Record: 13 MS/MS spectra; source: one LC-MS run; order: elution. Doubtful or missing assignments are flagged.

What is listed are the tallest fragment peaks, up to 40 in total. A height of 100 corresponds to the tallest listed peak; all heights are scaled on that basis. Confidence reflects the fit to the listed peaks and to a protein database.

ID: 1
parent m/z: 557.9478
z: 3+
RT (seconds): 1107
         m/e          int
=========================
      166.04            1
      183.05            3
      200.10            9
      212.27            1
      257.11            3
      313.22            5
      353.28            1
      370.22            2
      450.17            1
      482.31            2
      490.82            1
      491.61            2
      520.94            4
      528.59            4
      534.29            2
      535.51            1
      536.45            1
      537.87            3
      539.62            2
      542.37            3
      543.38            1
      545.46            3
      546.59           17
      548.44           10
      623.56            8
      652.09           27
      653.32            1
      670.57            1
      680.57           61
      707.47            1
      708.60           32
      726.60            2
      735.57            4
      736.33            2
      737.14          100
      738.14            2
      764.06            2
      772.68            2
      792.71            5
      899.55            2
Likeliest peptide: AQIGGPEAGK[+57.0215]SEQSGAK - less likely, 20%; AQIGGPEAGKSE[+57.0215]QSGAK - less likely, 10%; AQIGGPEAGKSEQSGAK[+57.0215] - less likely, 5%; something else - more likely than not, 65%
Peaks accounted for (best match): y12(2+) 623.56, y13(2+) +G 652.09, y14(2+) +G 680.57, y15(2+) +I 737.14, y15(3+) 491.61, b2 +AQ 200.10, b3 +I 313.22, b4 +G 370.22, y3-H2O 257.11, b2-NH3 183.05

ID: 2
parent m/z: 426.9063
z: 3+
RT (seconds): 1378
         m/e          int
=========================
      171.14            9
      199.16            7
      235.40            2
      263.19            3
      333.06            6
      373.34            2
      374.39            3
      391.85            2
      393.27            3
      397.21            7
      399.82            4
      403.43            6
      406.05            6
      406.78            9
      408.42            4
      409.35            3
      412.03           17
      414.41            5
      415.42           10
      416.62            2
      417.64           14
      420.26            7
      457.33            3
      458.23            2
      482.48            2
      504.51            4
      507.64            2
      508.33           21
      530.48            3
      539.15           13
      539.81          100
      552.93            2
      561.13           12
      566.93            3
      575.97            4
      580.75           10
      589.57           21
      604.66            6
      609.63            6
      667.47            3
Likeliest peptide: ASIK[+57.0215]KGEDFVK - less likely, 25%; ASIKK[+57.0215]GEDFVK - less likely, 5%; something else - more likely than not, 70%
Peaks accounted for (best match): y3 +FVK 393.27, y4 +D 508.33, y7(2+) +KGE 412.03, y8(2+) +K[+57.0215] 504.51, y9(2+) +I 561.13, b4 457.33, b10(2+) 566.93

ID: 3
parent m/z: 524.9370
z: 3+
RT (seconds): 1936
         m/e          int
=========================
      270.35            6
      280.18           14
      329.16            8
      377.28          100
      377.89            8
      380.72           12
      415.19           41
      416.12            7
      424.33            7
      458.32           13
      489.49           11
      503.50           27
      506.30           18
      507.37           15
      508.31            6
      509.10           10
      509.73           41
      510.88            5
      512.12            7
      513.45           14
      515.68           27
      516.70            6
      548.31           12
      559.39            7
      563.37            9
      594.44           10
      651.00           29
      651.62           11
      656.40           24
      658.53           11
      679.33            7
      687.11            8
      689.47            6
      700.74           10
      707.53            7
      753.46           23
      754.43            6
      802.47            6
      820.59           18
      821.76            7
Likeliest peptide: [+57.0215]-SIKGYTLPPHC[+57.0215]SR - about even, 45%; SIK[+57.0215]GYTLPPHC[+57.0215]SR - less likely, 25%; something else - less likely, 30%
Peaks accounted for (best match): y4 559.39, y4(2+) 280.18, y5 +P 656.40, y6 +P 753.46, y6(2+) 377.28, y10(2+) 594.44, y11(2+) +K 658.53, b6 707.53, b7 +L 820.59, b6-H2O 689.47, b7-H2O 802.47, y6 isotope 754.43, b7 isotope 821.76

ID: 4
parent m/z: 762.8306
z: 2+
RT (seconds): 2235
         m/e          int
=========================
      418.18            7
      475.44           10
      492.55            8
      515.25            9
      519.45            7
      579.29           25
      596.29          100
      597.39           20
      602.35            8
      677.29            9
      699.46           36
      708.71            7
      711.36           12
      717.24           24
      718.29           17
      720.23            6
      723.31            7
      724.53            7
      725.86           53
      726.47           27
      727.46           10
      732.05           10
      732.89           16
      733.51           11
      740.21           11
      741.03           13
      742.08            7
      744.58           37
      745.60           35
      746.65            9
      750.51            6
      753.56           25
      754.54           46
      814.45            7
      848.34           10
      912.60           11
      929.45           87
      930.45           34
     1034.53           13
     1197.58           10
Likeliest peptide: [+57.0215]-NRYWHDNC[+57.0215]FR - about even, 55%; something else - about even, 45%
Peaks accounted for: y4 596.29, y5 +D 711.36, y6 +H 848.34, y7 +W 1034.53, y8 +Y 1197.58, b4 677.29, b5 +H 814.45, b6 +D 929.45, b8(2+) +NC[+57.0215] 602.35, y4-NH3 579.29, y4 isotope 597.39, b6 isotope 930.45

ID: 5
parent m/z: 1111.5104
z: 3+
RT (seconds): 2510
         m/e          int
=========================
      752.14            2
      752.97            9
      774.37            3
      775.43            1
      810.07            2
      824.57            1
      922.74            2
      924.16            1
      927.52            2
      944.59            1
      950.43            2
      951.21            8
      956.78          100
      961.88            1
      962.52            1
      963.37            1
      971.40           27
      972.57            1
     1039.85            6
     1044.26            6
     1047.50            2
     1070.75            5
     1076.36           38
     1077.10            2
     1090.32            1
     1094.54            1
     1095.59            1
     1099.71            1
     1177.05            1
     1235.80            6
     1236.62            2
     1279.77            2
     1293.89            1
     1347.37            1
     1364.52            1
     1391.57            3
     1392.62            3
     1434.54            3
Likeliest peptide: SDFDPGQDTYQHPPKDSSGQRVDVSPTSQ[+0.9840]R - less likely, 15%; SDFDPGQDTYQHPPKDSSGQ[+0.9840]RVDVSPTSQR - less likely, 10%; SDFDPGQDTYQHPPKDSSGQRVDVSPTSQR with an M+1 precursor - less likely, 5%; something else - more likely than not, 70%
Peaks accounted for (best match): y14(2+) 752.97, y19(2+) 1039.85, y26(2+) 1434.54, y26(3+) 956.78, y28(3+) +FD 1044.26, b12 1391.57, y26-H2O(3+) or y26-NH3(3+) 951.21, y18(2+) or y9-H2O 971.40, b12 isotope 1392.62

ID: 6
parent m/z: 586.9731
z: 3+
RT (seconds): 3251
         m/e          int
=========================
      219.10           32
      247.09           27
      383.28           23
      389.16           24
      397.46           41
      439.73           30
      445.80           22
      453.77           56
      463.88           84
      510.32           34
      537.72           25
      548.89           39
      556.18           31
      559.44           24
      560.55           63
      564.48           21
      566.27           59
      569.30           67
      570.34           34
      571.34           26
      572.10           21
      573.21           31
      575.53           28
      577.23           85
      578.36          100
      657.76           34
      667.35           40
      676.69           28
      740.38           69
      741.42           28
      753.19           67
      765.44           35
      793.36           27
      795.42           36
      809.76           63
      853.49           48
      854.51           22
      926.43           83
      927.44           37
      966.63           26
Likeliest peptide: DNGK[+57.0215]HALIIYDDLSK - less likely, 20%; DNGKH[+57.0215]ALIIYDDLSK - less likely, 15%; something else - more likely than not, 65%
Peaks accounted for (best match): y5 577.23, y6 +Y 740.38, y7 +I 853.49, y8 +I 966.63, y13(2+) 765.44, y14(3+) +N 548.89, b7 793.36, b7(2+) 397.46, b8(2+) +I 453.77, b9(2+) +I 510.32, y5-H2O 559.44, y6 isotope 741.42, y7 isotope 854.51

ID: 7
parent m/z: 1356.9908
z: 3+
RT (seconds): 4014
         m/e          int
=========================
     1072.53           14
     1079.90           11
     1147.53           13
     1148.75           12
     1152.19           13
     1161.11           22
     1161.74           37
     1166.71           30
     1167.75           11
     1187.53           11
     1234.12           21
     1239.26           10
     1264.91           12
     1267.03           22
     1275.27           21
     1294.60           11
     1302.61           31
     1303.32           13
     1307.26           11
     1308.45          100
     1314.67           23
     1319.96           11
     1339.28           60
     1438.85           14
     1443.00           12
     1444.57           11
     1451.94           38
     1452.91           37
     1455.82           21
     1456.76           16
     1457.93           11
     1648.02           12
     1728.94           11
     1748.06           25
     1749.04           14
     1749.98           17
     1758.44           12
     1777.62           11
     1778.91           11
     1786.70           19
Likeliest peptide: [+43.0058]-AKEWGYASHNGPDHWHELYPIAKGDNQSPIELHTK - less likely, 15%; AK[+43.0058]EWGYASHNGPDHWHELYPIAKGDNQSPIELHTK - less likely, 10%; something else - more likely than not, 75%
Peaks accounted for (best match): y10 1166.71, y16 1748.06, y22(2+) 1307.26, b10 1187.53, b19(2+) 1161.74, b21(2+) +PI 1267.03, b25(2+) 1451.94, b31(2+) 1786.70, b34(3+) +LHT 1308.45, b31-H2O(2+) 1777.62, y10 isotope 1167.75, y16 isotope 1749.04

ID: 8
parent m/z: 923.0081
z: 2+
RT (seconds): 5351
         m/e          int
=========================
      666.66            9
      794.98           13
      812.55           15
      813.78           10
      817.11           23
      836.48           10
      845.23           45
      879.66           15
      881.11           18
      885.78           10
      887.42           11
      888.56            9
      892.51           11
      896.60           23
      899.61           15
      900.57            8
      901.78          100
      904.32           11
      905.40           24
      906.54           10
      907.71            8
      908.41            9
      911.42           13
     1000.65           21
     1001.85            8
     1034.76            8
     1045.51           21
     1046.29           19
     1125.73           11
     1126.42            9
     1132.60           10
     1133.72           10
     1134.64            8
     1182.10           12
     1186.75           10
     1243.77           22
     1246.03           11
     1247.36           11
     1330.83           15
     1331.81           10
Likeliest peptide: [+43.0058]-LTGSLSGWTSPKDVILK - less likely, 35%; something else - more likely than not, 65%
Peaks accounted for: y7 812.55, y8 +S 899.61, y9 +T 1000.65, y10 +W 1186.75, y11 +G 1243.77, y12 +S 1330.83, y16(2+) 845.23, y8 isotope 900.57, y9 isotope 1001.85, y12 isotope 1331.81

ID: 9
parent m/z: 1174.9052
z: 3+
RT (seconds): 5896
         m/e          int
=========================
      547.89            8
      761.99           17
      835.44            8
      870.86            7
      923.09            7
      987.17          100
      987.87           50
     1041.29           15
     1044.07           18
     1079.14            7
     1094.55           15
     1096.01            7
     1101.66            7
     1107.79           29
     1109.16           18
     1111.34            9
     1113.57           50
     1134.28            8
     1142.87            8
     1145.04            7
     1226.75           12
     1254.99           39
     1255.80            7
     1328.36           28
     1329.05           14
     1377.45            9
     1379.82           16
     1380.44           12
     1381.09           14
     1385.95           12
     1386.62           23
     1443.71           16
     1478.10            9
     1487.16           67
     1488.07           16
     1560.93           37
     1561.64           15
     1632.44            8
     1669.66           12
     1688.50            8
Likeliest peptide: ALSMFSDDFGSFMLPHSEPLAFPARPGGQGN[+0.9840]IK - less likely, 25%; ALSMFSDDFGSFMLPHSEPLAFPARPGGQ[+0.9840]GNIK - less likely, 10%; ALSMFSDDFGSFMLPHSEPLAFPARPGGQGNIK with an M+1 precursor - less likely, 5%; something else - about even, 60%
Peaks accounted for (best match): y17(2+) 870.86, y19(2+) +PH 987.17, y20(2+) +L 1044.07, y23(2+) +SFM 1226.75, y24(2+) +G 1254.99, y25(2+) +F 1329.05, y26(2+) +D 1386.62, y27(2+) +D 1443.71, y28(2+) +S 1487.16, y29(2+) +F 1560.93, y31(2+) +SM 1669.66, y31(3+) 1113.57, b31(2+) 1632.44

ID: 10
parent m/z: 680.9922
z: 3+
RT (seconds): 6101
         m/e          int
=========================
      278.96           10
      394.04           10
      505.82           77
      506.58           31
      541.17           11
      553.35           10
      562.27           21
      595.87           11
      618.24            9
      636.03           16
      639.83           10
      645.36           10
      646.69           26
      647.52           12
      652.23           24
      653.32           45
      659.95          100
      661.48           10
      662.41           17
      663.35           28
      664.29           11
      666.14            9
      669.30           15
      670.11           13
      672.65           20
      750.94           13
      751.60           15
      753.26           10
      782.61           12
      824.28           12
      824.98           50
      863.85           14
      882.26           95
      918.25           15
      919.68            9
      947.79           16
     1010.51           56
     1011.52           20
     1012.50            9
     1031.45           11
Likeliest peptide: M[+15.9949]MDFETFLPMLQH[+57.0215]ISK - less likely, 35%; MM[+15.9949]DFETFLPMLQH[+57.0215]ISK - less likely, 25%; M[+15.9949]MDFETFLPMLQHISK[+57.0215] - less likely, 5%; something else - less likely, 35%
Peaks accounted for (best match): y5 669.30, y8 +PML 1010.51, y8(2+) 505.82, y9(2+) +L 562.27, y10(2+) +F 636.03, y13(2+) +FET 824.28, y14(2+) +D 882.26, b2 +M[+15.9949]M 278.96, b3 +D 394.04, b7 918.25, b8 +L 1031.45, y9-H2O(2+) 553.35, b6-H2O 753.26, b4 or y4 541.17, b5-H2O or y5-NH3 652.23, b12(2+) or y12(2+) 750.94, b15(2+) or y15(2+) 947.79, y8 isotope 1011.52

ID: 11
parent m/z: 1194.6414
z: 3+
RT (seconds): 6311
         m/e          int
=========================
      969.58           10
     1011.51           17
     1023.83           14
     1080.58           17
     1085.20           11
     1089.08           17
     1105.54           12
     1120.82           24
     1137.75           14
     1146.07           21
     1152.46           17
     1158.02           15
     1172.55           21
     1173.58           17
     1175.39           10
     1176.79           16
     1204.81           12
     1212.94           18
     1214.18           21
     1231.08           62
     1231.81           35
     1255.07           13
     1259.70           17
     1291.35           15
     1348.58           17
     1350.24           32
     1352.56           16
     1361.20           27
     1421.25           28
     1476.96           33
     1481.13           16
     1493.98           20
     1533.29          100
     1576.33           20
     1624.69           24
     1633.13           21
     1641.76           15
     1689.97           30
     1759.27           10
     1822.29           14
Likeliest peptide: LIASVADDEAAVPNN[+0.9840]KITVVGVGQVGMAC[+57.0215]AISILGK - less likely, 25%; LIASVADDEAAVPN[+0.9840]NKITVVGVGQVGMAC[+57.0215]AISILGK - less likely, 25%; LIASVADDEAAVPNNKITVVGVGQVGMAC[+57.0215]AISILGK with an M+1 precursor - less likely, 20%; LIASVADDEAAVPNNKITVVGVGQ[+0.9840]VGMAC[+57.0215]AISILGK - less likely, 5%; something else - less likely, 25%
Peaks accounted for (best match): y11 1120.82, y24(2+) 1214.18, b20(2+) 1011.51, b25(2+) 1231.81, b28(2+) +GMA 1361.20, b30(2+) +C[+57.0215]A 1476.96, b31(2+) +I 1533.29, b34(2+) +SIL 1689.97, b14-H2O 1348.58, b22-H2O(2+) 1080.58

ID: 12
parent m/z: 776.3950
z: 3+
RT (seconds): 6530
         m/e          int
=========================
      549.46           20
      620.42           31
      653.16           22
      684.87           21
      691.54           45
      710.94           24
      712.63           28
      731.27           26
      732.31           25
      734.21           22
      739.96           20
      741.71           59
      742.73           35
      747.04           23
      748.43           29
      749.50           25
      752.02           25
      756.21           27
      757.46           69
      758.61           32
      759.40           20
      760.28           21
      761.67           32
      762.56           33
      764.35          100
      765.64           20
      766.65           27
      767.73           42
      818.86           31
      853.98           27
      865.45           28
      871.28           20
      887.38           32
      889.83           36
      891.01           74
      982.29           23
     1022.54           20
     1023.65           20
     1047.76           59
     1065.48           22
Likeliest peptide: VFQ[+0.9840]DKDAMLNAAFALAADISSK - less likely, 25%; VFQDKDAMLN[+0.9840]AAFALAADISSK - less likely, 20%; VFQDKDAMLNAAFALAADISSK with an M+1 precursor - less likely, 10%; something else - about even, 45%
Peaks accounted for (best match): y5 549.46, y6 +A 620.42, y7 +A 691.54, y10 +FAL 1022.54, b6 734.21, b12(2+) 653.16, b14(2+) +FA 762.56, b15(2+) +L 818.86, b17(2+) +AA 889.83, b20(2+) +DIS 1047.76

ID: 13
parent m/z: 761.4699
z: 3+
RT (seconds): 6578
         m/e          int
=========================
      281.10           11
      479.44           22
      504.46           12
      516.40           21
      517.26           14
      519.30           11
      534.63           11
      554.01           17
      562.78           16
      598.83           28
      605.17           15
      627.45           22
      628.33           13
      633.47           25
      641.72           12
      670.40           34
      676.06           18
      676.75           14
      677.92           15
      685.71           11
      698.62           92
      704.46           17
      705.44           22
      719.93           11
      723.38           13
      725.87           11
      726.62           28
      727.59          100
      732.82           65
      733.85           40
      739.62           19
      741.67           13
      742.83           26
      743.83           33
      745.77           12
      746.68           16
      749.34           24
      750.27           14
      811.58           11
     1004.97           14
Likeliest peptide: unknown

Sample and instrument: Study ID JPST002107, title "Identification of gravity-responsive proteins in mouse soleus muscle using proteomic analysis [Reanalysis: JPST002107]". In terms of species, the sample is from Mus musculus. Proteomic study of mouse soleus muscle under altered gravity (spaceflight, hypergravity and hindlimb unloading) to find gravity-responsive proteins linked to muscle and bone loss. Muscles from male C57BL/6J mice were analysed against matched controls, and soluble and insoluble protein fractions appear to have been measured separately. Digested with trypsin. Mass spectrometer: LTQ Orbitrap Elite. Fragmentation method: CID. Fragment tolerance: 0.5 m/z.